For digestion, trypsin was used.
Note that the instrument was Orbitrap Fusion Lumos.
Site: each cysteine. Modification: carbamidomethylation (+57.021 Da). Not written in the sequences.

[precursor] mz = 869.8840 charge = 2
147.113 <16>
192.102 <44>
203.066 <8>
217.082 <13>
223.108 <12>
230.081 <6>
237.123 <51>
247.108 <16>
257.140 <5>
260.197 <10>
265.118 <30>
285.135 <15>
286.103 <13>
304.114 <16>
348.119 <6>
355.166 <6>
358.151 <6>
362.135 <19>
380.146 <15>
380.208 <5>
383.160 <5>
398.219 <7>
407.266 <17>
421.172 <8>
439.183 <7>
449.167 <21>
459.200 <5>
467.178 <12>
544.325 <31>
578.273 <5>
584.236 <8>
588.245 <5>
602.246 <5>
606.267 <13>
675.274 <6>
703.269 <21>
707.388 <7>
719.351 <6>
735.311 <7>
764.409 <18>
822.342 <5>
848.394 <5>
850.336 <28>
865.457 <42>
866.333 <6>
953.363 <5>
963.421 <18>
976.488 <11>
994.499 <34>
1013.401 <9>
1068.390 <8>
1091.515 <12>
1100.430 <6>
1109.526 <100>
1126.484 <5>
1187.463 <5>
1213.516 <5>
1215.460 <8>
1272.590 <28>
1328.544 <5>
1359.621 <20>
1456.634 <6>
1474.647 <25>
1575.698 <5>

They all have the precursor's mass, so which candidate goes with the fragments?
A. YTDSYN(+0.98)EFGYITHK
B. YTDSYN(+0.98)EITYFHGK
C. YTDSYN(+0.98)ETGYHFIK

The answer is C, YTDSYN(+0.98)ETGYHFIK. b and y ion matches: 11 for A, 11 for B and 16 for C.

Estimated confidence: very strong
Interpreted peaks:
* 147.113 = y1
* 203.066 = internal DS
* 217.082 = internal TD
* 237.123 = a2
* 247.108 = b2-H2O
* 257.140 = internal HF-CO
* 260.197 = y2
* 265.118 = b2
* 285.135 = internal HF
* 286.103 = internal TDS-H2O
* 304.114 = internal TDS
* 358.151 = internal GYH
* 362.135 = b3-H2O
* 380.146 = b3
* 398.219 = internal HFI
* 407.266 = y3
* 439.183 = a4
* 449.167 = b4-H2O
* 459.200 = internal TGYH
* 467.178 = b4
* 544.325 = y4
* 707.388 = y5
* 764.409 = y6
* 865.457 = y7
* 976.488 = y8-H2O
* 994.499 = y8
* 1091.515 = y9-H2O
* 1109.526 = y9
* 1272.590 = y10
* 1359.621 = y11
* 1456.634 = y12-H2O
* 1474.647 = y12
* 1575.698 = y13